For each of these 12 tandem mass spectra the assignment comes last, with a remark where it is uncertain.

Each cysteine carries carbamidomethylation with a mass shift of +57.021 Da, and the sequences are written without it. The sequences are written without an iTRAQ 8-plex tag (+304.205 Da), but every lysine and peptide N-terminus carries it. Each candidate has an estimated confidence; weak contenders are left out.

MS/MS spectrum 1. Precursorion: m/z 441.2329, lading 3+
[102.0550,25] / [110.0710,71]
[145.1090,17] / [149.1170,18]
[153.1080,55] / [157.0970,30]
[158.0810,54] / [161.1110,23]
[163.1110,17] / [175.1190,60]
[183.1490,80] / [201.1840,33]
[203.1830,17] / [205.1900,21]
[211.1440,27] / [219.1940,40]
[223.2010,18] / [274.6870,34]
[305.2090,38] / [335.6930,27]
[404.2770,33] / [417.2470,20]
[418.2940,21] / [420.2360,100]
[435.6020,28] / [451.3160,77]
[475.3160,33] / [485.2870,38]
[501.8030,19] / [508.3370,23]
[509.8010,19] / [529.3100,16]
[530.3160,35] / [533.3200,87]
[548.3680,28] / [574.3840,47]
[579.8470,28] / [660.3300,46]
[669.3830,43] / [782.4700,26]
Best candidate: DIENELER
Confidence in the match: 65%
Next best: other - 35%
Ions assigned:
[102.0550,25] [immonium E] / [110.0710,71] [unassigned]
[145.1090,17] [unassigned] / [149.1170,18] [unassigned]
[153.1080,55] [unassigned] / [157.0970,30] [unassigned]
[158.0810,54] [unassigned] / [161.1110,23] [unassigned]
[163.1110,17] [unassigned] / [175.1190,60] [y1+]
[183.1490,80] [unassigned] / [201.1840,33] [unassigned]
[203.1830,17] [unassigned] / [205.1900,21] [unassigned]
[211.1440,27] [unassigned] / [219.1940,40] [unassigned]
[223.2010,18] [unassigned] / [274.6870,34] [unassigned]
[305.2090,38] [unassigned] / [335.6930,27] [unassigned]
[404.2770,33] [unassigned] / [417.2470,20] [y3+]
[418.2940,21] [unassigned] / [420.2360,100] [b1+]
[435.6020,28] [unassigned] / [451.3160,77] [unassigned]
[475.3160,33] [unassigned] / [485.2870,38] [unassigned]
[501.8030,19] [unassigned] / [508.3370,23] [unassigned]
[509.8010,19] [unassigned] / [529.3100,16] [unassigned]
[530.3160,35] [unassigned] / [533.3200,87] [b2+]
[548.3680,28] [unassigned] / [574.3840,47] [unassigned]
[579.8470,28] [unassigned] / [660.3300,46] [y5+]
[669.3830,43] [unassigned] / [782.4700,26] [unassigned]

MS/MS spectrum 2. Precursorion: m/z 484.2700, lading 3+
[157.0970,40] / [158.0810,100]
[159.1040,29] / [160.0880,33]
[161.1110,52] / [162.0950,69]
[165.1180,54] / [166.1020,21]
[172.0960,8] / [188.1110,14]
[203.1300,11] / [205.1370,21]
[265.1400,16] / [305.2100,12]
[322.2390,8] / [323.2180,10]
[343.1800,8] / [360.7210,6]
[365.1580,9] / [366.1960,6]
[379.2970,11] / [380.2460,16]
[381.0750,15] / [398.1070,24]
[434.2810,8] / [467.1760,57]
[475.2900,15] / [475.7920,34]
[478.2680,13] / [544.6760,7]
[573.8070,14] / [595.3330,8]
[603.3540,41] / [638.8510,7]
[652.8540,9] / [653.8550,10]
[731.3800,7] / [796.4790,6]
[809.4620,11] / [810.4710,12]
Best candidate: no confident match

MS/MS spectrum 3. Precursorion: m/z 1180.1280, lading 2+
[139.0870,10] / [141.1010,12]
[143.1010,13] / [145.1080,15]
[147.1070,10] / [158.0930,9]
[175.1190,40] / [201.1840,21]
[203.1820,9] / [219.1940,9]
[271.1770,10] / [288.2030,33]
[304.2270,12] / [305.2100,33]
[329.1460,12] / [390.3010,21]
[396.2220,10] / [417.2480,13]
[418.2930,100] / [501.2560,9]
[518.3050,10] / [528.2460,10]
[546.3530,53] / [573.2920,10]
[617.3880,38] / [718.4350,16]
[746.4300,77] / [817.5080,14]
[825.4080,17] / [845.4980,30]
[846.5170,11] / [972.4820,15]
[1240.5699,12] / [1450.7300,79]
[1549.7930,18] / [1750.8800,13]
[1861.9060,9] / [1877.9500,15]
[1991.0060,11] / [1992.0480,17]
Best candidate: IQAEVPLANM(ox)FGYSTELR
Confidence in the match: 90%
Theoretical neutral mass: 2358.2196 Da
Precursor error: +9.2 ppm
From protein: Tr-type G domain-containing protein (PHATRDRAFT_44833, B7FVT4)
Taxon: Phaeodactylum tricornutum
Ions assigned:
[139.0870,10] [unassigned] / [141.1010,12] [unassigned]
[143.1010,13] [unassigned] / [145.1080,15] [unassigned]
[147.1070,10] [unassigned] / [158.0930,9] [y1-NH3+]
[175.1190,40] [y1+] / [201.1840,21] [unassigned]
[203.1820,9] [unassigned] / [219.1940,9] [unassigned]
[271.1770,10] [y2-NH3+] / [288.2030,33] [y2+]
[304.2270,12] [unassigned] / [305.2100,33] [tag ion]
[329.1460,12] [internal-QAE] / [390.3010,21] [a1+]
[396.2220,10] [internal-PLAN] / [417.2480,13] [y3+]
[418.2930,100] [b1+] / [501.2560,9] [unassigned]
[518.3050,10] [unassigned] / [528.2460,10] [unassigned]
[546.3530,53] [b2+] / [573.2920,10] [unassigned]
[617.3880,38] [b3+] / [718.4350,16] [a4+]
[746.4300,77] [b4+] / [817.5080,14] [a5+]
[825.4080,17] [y7+] / [845.4980,30] [b5+]
[846.5170,11] [unassigned] / [972.4820,15] [y8+]
[1240.5699,12] [unassigned] / [1450.7300,79] [y13-CH4SO+]
[1549.7930,18] [y14-CH4SO+] / [1750.8800,13] [unassigned]
[1861.9060,9] [unassigned] / [1877.9500,15] [unassigned]
[1991.0060,11] [unassigned] / [1992.0480,17] [unassigned]

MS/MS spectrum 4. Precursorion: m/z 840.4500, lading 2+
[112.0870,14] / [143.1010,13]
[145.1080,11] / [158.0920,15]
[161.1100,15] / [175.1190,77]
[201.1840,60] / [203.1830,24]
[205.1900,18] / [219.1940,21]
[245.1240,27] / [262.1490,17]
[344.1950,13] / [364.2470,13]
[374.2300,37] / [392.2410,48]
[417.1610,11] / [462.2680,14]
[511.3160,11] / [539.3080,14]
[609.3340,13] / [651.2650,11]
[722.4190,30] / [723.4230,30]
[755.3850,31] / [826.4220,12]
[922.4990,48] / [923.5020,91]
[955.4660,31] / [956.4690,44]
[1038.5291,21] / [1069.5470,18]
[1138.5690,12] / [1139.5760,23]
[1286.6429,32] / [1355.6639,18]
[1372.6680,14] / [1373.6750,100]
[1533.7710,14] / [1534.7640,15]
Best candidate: no peptide assigned

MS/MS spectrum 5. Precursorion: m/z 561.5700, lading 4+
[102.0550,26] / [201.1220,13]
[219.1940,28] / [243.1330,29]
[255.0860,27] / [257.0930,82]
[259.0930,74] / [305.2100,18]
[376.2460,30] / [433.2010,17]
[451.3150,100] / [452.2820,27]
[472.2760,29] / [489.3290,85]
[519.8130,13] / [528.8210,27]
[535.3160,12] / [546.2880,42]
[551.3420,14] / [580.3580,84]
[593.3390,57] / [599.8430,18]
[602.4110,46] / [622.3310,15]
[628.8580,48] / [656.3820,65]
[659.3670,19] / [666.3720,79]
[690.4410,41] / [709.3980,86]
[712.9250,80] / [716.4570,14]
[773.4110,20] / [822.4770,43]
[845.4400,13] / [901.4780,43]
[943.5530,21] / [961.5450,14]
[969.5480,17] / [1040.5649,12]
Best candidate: ALLNTGSLEAFLEEK
Confidence in the match: 99%
Theoretical neutral mass: 2242.2670 Da
Precursor error: -7.2 ppm
From protein: Fumarate hydratase (PTTT1_LOCUS54526, A0A8J9SH13)
Taxon: Phaeodactylum tricornutum
Ions assigned:
[102.0550,26] [immonium E] / [201.1220,13] [unassigned]
[219.1940,28] [unassigned] / [243.1330,29] [unassigned]
[255.0860,27] [unassigned] / [257.0930,82] [unassigned]
[259.0930,74] [unassigned] / [305.2100,18] [tag ion]
[376.2460,30] [b1+] / [433.2010,17] [unassigned]
[451.3150,100] [y1+] / [452.2820,27] [unassigned]
[472.2760,29] [unassigned] / [489.3290,85] [b2+]
[519.8130,13] [unassigned] / [528.8210,27] [unassigned]
[535.3160,12] [unassigned] / [546.2880,42] [unassigned]
[551.3420,14] [unassigned] / [580.3580,84] [y2+]
[593.3390,57] [unassigned] / [599.8430,18] [unassigned]
[602.4110,46] [b3+] / [622.3310,15] [unassigned]
[628.8580,48] [unassigned] / [656.3820,65] [unassigned]
[659.3670,19] [unassigned] / [666.3720,79] [unassigned]
[690.4410,41] [unassigned] / [709.3980,86] [y3+]
[712.9250,80] [unassigned] / [716.4570,14] [b4+]
[773.4110,20] [unassigned] / [822.4770,43] [y4+]
[845.4400,13] [unassigned] / [901.4780,43] [unassigned]
[943.5530,21] [b7-H2O+] / [961.5450,14] [b7+]
[969.5480,17] [y5+] / [1040.5649,12] [unassigned]

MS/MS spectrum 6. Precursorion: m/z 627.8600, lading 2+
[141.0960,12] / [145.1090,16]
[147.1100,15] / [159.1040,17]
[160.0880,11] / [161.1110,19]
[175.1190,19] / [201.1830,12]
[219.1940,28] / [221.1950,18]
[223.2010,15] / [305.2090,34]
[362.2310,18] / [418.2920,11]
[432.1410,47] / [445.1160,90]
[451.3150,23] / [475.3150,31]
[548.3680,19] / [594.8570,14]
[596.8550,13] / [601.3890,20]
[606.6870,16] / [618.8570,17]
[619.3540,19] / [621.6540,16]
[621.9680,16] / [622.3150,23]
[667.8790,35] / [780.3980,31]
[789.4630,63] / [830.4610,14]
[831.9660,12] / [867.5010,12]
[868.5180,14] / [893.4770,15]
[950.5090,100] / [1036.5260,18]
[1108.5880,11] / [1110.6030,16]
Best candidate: GISVGSQFR
Confidence in the match: 45%
Next best: other - 55%
Ions assigned:
[141.0960,12] [unassigned] / [145.1090,16] [unassigned]
[147.1100,15] [unassigned] / [159.1040,17] [unassigned]
[160.0880,11] [unassigned] / [161.1110,19] [unassigned]
[175.1190,19] [y1+] / [201.1830,12] [unassigned]
[219.1940,28] [unassigned] / [221.1950,18] [unassigned]
[223.2010,15] [unassigned] / [305.2090,34] [tag ion]
[362.2310,18] [b1+] / [418.2920,11] [unassigned]
[432.1410,47] [unassigned] / [445.1160,90] [unassigned]
[451.3150,23] [unassigned] / [475.3150,31] [b2+]
[548.3680,19] [unassigned] / [594.8570,14] [unassigned]
[596.8550,13] [unassigned] / [601.3890,20] [unassigned]
[606.6870,16] [unassigned] / [618.8570,17] [prec-H2O++]
[619.3540,19] [prec-H2O++ isotope] / [621.6540,16] [unassigned]
[621.9680,16] [unassigned] / [622.3150,23] [unassigned]
[667.8790,35] [unassigned] / [780.3980,31] [y7+]
[789.4630,63] [unassigned] / [830.4610,14] [unassigned]
[831.9660,12] [unassigned] / [867.5010,12] [unassigned]
[868.5180,14] [unassigned] / [893.4770,15] [y8+]
[950.5090,100] [unassigned] / [1036.5260,18] [unassigned]
[1108.5880,11] [unassigned] / [1110.6030,16] [unassigned]

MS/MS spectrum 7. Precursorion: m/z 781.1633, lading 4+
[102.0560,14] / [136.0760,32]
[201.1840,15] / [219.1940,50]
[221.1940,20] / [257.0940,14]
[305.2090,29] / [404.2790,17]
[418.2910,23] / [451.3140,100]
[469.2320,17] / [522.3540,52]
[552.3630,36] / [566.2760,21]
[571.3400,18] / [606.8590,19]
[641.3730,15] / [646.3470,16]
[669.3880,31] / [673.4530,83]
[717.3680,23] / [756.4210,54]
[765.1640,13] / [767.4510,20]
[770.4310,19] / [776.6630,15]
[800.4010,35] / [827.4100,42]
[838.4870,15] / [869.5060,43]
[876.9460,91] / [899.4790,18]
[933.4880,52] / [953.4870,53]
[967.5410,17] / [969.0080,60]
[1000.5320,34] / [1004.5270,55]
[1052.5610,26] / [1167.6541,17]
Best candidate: LYDEQVQGYQAILESLEASQTK
Confidence in the match: 90%
Theoretical neutral mass: 3120.6440 Da
Precursor error: -6.4 ppm
From protein: Histone acetyl transferase HAT1 N-terminal domain-containing protein (PTTT1_LOCUS55351, A0A8J9SHE8)
Taxon: Phaeodactylum tricornutum
Ions assigned:
[102.0560,14] [immonium E] / [136.0760,32] [immonium Y]
[201.1840,15] [unassigned] / [219.1940,50] [unassigned]
[221.1940,20] [unassigned] / [257.0940,14] [unassigned]
[305.2090,29] [tag ion] / [404.2790,17] [unassigned]
[418.2910,23] [b1+] / [451.3140,100] [y1+]
[469.2320,17] [unassigned] / [522.3540,52] [unassigned]
[552.3630,36] [y2+] / [566.2760,21] [unassigned]
[571.3400,18] [unassigned] / [606.8590,19] [unassigned]
[641.3730,15] [unassigned] / [646.3470,16] [unassigned]
[669.3880,31] [unassigned] / [673.4530,83] [unassigned]
[717.3680,23] [unassigned] / [756.4210,54] [unassigned]
[765.1640,13] [unassigned] / [767.4510,20] [y4+]
[770.4310,19] [unassigned] / [776.6630,15] [prec-H2O++++]
[800.4010,35] [unassigned] / [827.4100,42] [unassigned]
[838.4870,15] [y5+] / [869.5060,43] [unassigned]
[876.9460,91] [unassigned] / [899.4790,18] [unassigned]
[933.4880,52] [unassigned] / [953.4870,53] [b5+]
[967.5410,17] [y6+] / [969.0080,60] [unassigned]
[1000.5320,34] [unassigned] / [1004.5270,55] [unassigned]
[1052.5610,26] [b6+] / [1167.6541,17] [y8+]

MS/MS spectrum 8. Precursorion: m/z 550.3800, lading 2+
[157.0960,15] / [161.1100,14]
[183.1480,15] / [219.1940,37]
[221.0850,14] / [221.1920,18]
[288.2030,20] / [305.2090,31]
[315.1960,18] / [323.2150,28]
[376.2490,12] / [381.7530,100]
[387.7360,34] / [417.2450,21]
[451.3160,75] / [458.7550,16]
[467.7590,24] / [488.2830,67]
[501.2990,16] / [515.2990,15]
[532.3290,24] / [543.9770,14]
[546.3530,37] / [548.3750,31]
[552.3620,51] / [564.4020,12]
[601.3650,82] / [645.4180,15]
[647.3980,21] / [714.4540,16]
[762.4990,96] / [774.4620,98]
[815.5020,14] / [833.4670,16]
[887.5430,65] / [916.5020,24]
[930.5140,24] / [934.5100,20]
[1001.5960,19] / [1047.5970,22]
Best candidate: not identified

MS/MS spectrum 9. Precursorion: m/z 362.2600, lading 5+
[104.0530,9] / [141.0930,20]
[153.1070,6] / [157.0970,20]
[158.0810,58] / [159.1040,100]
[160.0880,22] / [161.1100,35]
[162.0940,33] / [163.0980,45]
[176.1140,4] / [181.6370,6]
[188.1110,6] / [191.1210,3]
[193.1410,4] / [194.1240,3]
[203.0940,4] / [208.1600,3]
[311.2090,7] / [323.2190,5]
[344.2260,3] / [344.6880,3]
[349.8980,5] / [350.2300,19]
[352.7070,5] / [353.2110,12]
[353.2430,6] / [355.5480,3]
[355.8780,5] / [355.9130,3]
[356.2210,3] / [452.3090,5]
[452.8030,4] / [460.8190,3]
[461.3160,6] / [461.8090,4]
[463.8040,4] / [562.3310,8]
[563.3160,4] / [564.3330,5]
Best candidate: no reliable match

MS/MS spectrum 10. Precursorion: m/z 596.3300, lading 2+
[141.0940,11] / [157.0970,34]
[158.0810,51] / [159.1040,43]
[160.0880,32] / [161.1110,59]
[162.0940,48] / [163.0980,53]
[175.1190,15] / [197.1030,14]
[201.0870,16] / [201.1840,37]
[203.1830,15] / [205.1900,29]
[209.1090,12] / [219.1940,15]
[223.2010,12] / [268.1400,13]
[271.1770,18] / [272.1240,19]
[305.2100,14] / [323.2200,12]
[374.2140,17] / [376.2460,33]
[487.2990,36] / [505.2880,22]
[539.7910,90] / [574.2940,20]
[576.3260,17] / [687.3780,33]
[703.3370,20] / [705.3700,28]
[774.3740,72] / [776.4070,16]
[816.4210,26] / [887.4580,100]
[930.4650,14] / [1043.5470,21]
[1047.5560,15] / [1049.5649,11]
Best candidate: AEAEAAGRI
Confidence in the match: 70%
Next best: other - 30%
Ions assigned:
[141.0940,11] [unassigned] / [157.0970,34] [unassigned]
[158.0810,51] [unassigned] / [159.1040,43] [unassigned]
[160.0880,32] [unassigned] / [161.1110,59] [unassigned]
[162.0940,48] [unassigned] / [163.0980,53] [unassigned]
[175.1190,15] [unassigned] / [197.1030,14] [unassigned]
[201.0870,16] [unassigned] / [201.1840,37] [unassigned]
[203.1830,15] [unassigned] / [205.1900,29] [unassigned]
[209.1090,12] [unassigned] / [219.1940,15] [unassigned]
[223.2010,12] [unassigned] / [268.1400,13] [unassigned]
[271.1770,18] [y2-NH3+] / [272.1240,19] [internal-AEA]
[305.2100,14] [tag ion] / [323.2200,12] [unassigned]
[374.2140,17] [unassigned] / [376.2460,33] [b1+]
[487.2990,36] [y5+] / [505.2880,22] [b2+]
[539.7910,90] [unassigned] / [574.2940,20] [unassigned]
[576.3260,17] [b3+] / [687.3780,33] [y7+]
[703.3370,20] [unassigned] / [705.3700,28] [b4+]
[774.3740,72] [unassigned] / [776.4070,16] [b5+]
[816.4210,26] [y8+] / [887.4580,100] [unassigned]
[930.4650,14] [unassigned] / [1043.5470,21] [b8-NH3+]
[1047.5560,15] [unassigned] / [1049.5649,11] [unassigned]

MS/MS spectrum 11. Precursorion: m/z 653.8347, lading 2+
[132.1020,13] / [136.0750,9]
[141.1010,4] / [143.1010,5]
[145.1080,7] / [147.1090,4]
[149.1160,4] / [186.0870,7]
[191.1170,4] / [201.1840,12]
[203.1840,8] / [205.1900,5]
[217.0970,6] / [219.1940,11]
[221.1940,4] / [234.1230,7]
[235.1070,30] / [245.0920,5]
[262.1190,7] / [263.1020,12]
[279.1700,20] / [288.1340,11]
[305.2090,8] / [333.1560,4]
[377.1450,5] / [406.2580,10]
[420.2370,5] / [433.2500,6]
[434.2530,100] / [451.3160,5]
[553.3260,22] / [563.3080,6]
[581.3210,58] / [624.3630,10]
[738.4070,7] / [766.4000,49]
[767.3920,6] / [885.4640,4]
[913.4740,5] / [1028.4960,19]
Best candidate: EFANFDFL
Confidence in the match: 85%
Next best: other - 15%
Theoretical neutral mass: 1305.6548 Da
Precursor error: +0.0 ppm
From protein: Plastid lipid-associated protein/fibrillin conserved domain-containing protein (PTTT1_LOCUS7408, A0A8J9RZW3)
Taxon: Phaeodactylum tricornutum
Ions assigned:
[132.1020,13] [y1+] / [136.0750,9] [unassigned]
[141.1010,4] [unassigned] / [143.1010,5] [unassigned]
[145.1080,7] [unassigned] / [147.1090,4] [unassigned]
[149.1160,4] [unassigned] / [186.0870,7] [internal-AN]
[191.1170,4] [unassigned] / [201.1840,12] [unassigned]
[203.1840,8] [unassigned] / [205.1900,5] [unassigned]
[217.0970,6] [unassigned] / [219.1940,11] [unassigned]
[221.1940,4] [unassigned] / [234.1230,7] [internal-NF-CO]
[235.1070,30] [internal-FD-CO] / [245.0920,5] [unassigned]
[262.1190,7] [internal-NF] / [263.1020,12] [internal-FD]
[279.1700,20] [y2+] / [288.1340,11] [unassigned]
[305.2090,8] [tag ion] / [333.1560,4] [internal-FAN]
[377.1450,5] [internal-NFD] / [406.2580,10] [a1+]
[420.2370,5] [unassigned] / [433.2500,6] [unassigned]
[434.2530,100] [b1+] / [451.3160,5] [unassigned]
[553.3260,22] [a2+] / [563.3080,6] [b2-H2O+]
[581.3210,58] [b2+] / [624.3630,10] [a3+]
[738.4070,7] [a4+] / [766.4000,49] [b4+]
[767.3920,6] [unassigned] / [885.4640,4] [unassigned]
[913.4740,5] [b5+] / [1028.4960,19] [b6+]

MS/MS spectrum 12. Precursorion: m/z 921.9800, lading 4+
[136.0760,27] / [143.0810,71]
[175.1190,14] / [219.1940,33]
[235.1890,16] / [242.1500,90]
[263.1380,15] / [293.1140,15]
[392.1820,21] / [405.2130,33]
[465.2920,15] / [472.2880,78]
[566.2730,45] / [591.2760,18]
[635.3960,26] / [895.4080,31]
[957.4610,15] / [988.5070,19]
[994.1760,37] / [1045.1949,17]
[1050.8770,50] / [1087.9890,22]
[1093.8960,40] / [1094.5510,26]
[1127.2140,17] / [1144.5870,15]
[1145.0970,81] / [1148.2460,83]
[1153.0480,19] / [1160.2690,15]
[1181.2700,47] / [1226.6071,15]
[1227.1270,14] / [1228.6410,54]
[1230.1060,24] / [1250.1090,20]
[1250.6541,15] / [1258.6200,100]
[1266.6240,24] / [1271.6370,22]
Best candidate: no reliable match

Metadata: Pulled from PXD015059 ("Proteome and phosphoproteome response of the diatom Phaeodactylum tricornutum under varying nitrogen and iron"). Derived from Phaeodactylum tricornutum. The protein sample was treated with trypsin for digestion. For these measurements the instrument was LTQ Orbitrap Velos.